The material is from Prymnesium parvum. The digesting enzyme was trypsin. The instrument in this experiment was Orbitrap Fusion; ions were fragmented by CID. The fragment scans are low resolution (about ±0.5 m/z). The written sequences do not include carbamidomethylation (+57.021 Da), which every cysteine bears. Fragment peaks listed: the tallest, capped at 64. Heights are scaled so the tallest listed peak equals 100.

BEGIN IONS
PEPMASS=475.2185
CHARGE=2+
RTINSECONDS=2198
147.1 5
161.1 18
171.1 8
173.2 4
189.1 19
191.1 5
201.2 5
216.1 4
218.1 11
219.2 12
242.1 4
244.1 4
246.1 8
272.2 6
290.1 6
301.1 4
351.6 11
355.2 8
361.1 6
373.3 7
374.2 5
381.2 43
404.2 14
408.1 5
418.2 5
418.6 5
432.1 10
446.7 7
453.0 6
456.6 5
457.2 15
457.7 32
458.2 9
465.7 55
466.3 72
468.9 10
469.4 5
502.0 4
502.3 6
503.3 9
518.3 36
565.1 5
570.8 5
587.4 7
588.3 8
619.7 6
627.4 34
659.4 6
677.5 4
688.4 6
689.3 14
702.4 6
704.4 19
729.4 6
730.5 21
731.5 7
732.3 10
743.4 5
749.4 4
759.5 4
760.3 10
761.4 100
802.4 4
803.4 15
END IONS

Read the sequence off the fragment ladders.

Precursor m/z = 475.2185, charge = 2+, neutral mass = 948.422 Da.

In the y series, reading runs from the C-terminus and begins at water plus a proton (19.018):
y1 147.1: +128.1 = K/Q
y3 355.2: +208.1 = possibly A + H (order not shown)
y4 518.3: +163.1 = Y
y5 704.4: +186.1 = W
y6 761.4: +57.0 = G
MH+ - last y ion: 188.0 = possibly G + M, or S + T (order not shown)

The b ions, taken from the N-terminus, build up from a proton (1.007):
b2 189.1: +188.1 = possibly G + M, or S + T (order not shown)
b3 246.1: +57.0 = G
b4 432.1: +186.0 = W
b6 732.3: +300.2 = possibly H + Y, or N + W (order not shown)
b7 803.4: +71.1 = A
Going from the last b ion to the whole peptide (MH+ minus water): 128.0 = K/Q

From b 732.3, y 355.2 and the neutral mass: 137.1 = H

Together the steps give [188.1]GWYHA(K/Q), with each open stretch written as its mass.

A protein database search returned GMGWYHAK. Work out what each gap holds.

GM weighs 188.062, for the gap of 188.1.
Total: 948.428 Da calculated, 948.422 Da from the precursor.

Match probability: 0.99
Assignments: y(1) (147.1), a(2) (161.1), b(2)-H2O (171.1), b(2) (189.1), y(2)-NH3 (201.2), y(2) or a(3) (218.1), b(3) (246.1), y(3) (355.2), y(6) 2+ (381.2), a(4) (404.2), b(4) (432.1), y(7) 2+ (446.7), precursor-H2O 2+ (466.3), y(4) (518.3), y(5) (704.4), b(6) (732.3), y(6)-H2O (743.4), y(6) (761.4), b(7) (803.4)